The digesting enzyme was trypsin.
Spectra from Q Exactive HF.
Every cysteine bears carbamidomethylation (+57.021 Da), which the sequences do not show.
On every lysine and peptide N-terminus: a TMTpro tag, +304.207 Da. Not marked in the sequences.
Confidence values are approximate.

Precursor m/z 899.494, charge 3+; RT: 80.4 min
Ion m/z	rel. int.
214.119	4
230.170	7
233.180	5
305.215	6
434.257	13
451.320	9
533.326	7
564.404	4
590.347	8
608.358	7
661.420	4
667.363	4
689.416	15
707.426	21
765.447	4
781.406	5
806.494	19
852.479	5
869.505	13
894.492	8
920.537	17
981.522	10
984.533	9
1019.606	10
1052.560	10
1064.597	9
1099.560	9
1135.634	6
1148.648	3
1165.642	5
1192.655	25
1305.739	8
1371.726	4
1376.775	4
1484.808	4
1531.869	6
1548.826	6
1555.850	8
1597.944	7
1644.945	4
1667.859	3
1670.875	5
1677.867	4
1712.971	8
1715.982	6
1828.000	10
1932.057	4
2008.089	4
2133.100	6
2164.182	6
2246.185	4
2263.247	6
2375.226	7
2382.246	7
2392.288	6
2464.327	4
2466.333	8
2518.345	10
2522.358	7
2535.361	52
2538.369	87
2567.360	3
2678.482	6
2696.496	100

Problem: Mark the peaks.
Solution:
y5	667.363
y6 +N	781.406
y7 +L	894.492
y9 +GI	1064.597
y10 +A	1135.634
y11 +G	1192.655
y12 +L	1305.739
y13 +A	1376.775
y15 +GD	1548.826
y16 +E	1677.867
b3 +TTT	608.358
b4 +V	707.426
b5 +V	806.494
b6 +N	920.537
b7 +V	1019.606
b8 +E	1148.648
b22	2522.358
b3-H2O	590.347
b4-H2O	689.416
whole tag	305.215

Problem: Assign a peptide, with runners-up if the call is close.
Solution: TTTVVNVEGDALGAGILNHLNQR
Certainty: 99%

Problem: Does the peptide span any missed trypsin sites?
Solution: Zero.

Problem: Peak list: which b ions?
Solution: b3, b4, b5, b6, b7, b8 and b22.

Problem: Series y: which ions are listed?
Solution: y5, y6, y7, y9, y10, y11, y12, y13, y15 and y16.